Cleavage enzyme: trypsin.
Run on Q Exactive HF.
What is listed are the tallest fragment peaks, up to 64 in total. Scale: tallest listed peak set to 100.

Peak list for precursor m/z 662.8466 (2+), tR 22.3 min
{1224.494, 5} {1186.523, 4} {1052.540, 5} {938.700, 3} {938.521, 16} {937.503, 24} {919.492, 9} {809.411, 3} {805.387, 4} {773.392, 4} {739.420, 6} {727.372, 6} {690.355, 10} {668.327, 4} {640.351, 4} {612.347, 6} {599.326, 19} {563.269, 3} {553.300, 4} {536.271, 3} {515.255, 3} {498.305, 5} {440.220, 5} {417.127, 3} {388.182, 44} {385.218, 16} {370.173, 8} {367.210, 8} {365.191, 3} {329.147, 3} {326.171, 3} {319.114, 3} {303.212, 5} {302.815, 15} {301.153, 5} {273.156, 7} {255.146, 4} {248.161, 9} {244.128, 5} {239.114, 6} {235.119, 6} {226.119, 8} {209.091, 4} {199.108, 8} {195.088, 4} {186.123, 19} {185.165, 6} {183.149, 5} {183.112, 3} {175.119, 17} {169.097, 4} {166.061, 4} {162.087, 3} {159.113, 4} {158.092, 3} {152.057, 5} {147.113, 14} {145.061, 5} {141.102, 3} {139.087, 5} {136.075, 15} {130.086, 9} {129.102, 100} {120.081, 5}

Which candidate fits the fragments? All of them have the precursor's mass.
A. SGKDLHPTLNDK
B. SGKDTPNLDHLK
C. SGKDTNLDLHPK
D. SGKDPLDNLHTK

Choose D, SGKDPLDNLHTK. b and y ion matches: 6 for A, 7 for B, 6 for C and 11 for D.

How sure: near certain
Fragment annotation:
* 147.113 = y1
* 248.161 = y2
* 385.218 = y3
* 498.305 = y4
* 612.347 = y5
* 727.372 = y6
* 937.503 = y8
* 1052.540 = y9
* 145.061 = b2
* 273.156 = b3
* 388.182 = b4
* 129.102 = y1-H2O
* 130.086 = y1-NH3
* 367.210 = y3-H2O
* 919.492 = y8-H2O
* 255.146 = b3-H2O
* 370.173 = b4-H2O
* 326.171 = internal DPL
* 365.191 = internal NLH
* 553.300 = internal PLDNL
* 690.355 = internal PLDNLH